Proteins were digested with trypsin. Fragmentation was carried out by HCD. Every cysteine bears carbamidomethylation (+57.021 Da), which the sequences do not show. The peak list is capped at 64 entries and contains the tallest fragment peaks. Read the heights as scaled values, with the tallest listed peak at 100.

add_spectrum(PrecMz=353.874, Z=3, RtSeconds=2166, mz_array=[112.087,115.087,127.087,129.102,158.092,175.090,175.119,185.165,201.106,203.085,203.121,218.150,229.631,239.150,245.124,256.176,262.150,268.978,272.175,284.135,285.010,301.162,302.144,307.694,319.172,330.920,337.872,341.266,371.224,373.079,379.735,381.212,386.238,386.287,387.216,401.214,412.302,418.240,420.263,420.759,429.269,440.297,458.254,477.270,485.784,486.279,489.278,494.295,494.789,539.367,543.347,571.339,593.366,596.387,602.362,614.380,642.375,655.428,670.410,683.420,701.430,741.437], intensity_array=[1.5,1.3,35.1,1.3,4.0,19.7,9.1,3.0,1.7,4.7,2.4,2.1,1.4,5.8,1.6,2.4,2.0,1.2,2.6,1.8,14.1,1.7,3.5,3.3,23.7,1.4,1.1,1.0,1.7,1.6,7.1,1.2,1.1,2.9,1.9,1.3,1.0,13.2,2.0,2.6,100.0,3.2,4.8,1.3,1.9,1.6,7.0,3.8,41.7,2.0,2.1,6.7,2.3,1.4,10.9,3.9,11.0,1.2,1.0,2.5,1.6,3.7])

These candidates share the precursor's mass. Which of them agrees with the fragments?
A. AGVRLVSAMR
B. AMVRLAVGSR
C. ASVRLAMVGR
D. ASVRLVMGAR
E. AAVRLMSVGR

B, namely AMVRLAVGSR. Matched b and y ion counts: 4 for A, 16 for B, 2 for C, 2 for D and 4 for E.

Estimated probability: 0.99
Ions assigned: 112.087 [Imm-R-NH3] | 158.092 [y1-NH3] | 175.090 [a2] | 175.119 [y1] | 203.085 [b2] | 229.631 [b4(2+)] | 245.124 [y2-NH3] | 256.176 [VR internal] | 262.150 [y2] | 301.162 [y3-H2O] | 302.144 [y3-NH3] | 319.172 [y3] | 371.224 [b7(2+)] | 379.735 [y7(2+)] | 387.216 [MVR internal] | 401.214 [y4-NH3] | 418.240 [y4] | 420.263 [y8-H2O(2+)] | 420.759 [y8-NH3(2+)] | 429.269 [y8(2+)] | 440.297 [VRLA internal] | 458.254 [b4] | 485.784 [y9-H2O(2+)] | 486.279 [y9-NH3(2+)] | 489.278 [y5] | 494.789 [y9(2+)] | 543.347 [a5] | 571.339 [b5] | 602.362 [y6] | 614.380 [a6] | 642.375 [b6] | 741.437 [b7]